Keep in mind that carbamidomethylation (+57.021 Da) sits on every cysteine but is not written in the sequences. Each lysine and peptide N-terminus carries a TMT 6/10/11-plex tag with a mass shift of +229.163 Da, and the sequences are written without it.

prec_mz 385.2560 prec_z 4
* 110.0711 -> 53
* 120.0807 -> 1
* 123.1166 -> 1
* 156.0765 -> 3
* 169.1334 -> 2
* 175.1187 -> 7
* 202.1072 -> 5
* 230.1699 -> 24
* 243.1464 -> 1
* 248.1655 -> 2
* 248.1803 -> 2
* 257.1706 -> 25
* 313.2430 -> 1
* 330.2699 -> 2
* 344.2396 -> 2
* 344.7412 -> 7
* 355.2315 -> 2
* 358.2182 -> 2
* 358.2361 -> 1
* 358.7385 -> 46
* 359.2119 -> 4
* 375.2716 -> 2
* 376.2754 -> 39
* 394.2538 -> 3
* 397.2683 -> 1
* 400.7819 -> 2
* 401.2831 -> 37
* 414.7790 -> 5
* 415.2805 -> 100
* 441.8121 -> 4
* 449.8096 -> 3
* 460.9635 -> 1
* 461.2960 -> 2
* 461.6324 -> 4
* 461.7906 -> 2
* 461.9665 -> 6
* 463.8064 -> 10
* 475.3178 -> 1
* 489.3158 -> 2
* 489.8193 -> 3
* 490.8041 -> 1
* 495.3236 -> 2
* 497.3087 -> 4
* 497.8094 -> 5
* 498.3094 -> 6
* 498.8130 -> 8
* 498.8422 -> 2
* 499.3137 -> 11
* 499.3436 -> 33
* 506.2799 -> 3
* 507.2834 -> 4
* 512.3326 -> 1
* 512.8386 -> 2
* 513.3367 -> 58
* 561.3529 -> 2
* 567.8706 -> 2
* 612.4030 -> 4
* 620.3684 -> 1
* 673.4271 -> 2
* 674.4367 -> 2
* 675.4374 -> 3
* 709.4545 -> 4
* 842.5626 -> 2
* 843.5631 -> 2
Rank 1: EKLPVHK [50%]; EKIPVHK [50%]
I/L variants: identical fragment masses.
Labelled peaks, assuming the first: 376.2754 y1, 513.3367 y2, 257.1706 y2^2+, 612.4030 y3, 709.4545 y4, 355.2315 y4^2+, 359.2119 b1, 358.7385 b2^2+, 415.2805 b3^2+, 463.8064 b4^2+, 495.3236 y2-H2O, 110.0711 H immonium, 230.1699 intact tag

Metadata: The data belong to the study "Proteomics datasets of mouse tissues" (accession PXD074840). The sample material stems from Mus musculus. Recorded for this sample: strain: C57BL/6N; sex: male and female mixed in TMT set. Digestion enzyme: trypsin. Instrument: Orbitrap Exploris 240, HCD.